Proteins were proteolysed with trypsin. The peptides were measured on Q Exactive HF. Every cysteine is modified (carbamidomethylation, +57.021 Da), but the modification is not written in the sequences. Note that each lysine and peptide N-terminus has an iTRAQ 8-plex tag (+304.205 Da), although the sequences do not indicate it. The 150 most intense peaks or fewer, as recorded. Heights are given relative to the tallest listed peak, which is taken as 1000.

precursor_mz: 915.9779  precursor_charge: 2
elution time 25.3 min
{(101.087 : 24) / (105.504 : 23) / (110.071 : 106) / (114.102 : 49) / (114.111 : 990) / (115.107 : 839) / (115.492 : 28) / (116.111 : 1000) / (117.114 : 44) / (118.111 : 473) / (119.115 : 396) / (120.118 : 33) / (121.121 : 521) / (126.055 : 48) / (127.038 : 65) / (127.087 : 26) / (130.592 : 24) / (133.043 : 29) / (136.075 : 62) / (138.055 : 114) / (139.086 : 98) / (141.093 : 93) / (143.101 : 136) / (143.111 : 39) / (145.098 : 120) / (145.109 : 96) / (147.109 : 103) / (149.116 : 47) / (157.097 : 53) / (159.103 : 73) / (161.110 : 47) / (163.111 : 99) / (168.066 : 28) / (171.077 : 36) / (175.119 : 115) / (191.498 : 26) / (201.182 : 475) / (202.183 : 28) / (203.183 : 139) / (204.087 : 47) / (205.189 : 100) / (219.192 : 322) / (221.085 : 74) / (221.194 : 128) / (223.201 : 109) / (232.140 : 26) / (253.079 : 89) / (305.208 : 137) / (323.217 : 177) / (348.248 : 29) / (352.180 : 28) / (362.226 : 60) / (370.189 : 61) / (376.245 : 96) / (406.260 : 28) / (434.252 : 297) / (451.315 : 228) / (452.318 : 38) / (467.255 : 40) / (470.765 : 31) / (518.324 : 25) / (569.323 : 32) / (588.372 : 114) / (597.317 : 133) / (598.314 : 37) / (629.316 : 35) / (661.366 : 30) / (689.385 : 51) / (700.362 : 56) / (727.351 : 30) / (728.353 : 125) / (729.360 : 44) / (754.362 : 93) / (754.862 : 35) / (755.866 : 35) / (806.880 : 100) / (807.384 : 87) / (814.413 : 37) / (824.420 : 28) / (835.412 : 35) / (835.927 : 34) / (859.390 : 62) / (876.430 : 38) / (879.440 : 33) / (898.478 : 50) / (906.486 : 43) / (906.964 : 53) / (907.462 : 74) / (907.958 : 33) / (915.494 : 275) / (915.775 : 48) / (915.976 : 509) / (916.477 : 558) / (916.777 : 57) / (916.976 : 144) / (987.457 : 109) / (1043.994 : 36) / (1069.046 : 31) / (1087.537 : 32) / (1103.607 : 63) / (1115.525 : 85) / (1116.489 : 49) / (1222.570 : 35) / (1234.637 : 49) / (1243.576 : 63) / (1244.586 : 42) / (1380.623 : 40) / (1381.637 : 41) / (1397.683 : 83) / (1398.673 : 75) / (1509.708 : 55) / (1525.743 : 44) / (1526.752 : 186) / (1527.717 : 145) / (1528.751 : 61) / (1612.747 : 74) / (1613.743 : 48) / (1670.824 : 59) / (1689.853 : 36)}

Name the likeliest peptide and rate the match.
EYMMQQQHK
Estimated confidence: confident, 99%

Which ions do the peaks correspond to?
y1	451.315
y2	588.372
y6	1103.607
y7	1234.637
y8	1397.683
b1	434.252
b2	597.317
b3	728.353
b4	859.390
b5	987.457
b6	1115.525
b7	1243.576
b8	1380.623
a1	406.260
a2	569.323
a3	700.362
precursor-H2O++	906.964
precursor-NH3++	907.462
precursor++	915.976
imm H	110.071
imm Y	136.075
tag reporter	114.102
tag reporter	114.111
tag reporter	115.107
tag reporter	116.111
tag reporter	117.114
tag reporter	118.111
tag reporter	119.115
tag reporter	120.118
tag reporter	121.121
y1 iso1	452.318
b2 iso1	598.314
b3 iso1	729.360
precursor-NH3++ iso1	907.958
precursor++ iso1	916.477
precursor++ iso2	916.976
b7 iso1	1244.586
b8 iso1	1381.637

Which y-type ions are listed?
y1, y2, y6, y7 and y8.

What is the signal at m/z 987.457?
The signal at m/z 987.457 is annotated b5: the first 5 residues (EYMMQ), charge 1+.

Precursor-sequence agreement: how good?
The calculated value is m/z 915.9762, and the resulting error is +1.9 ppm.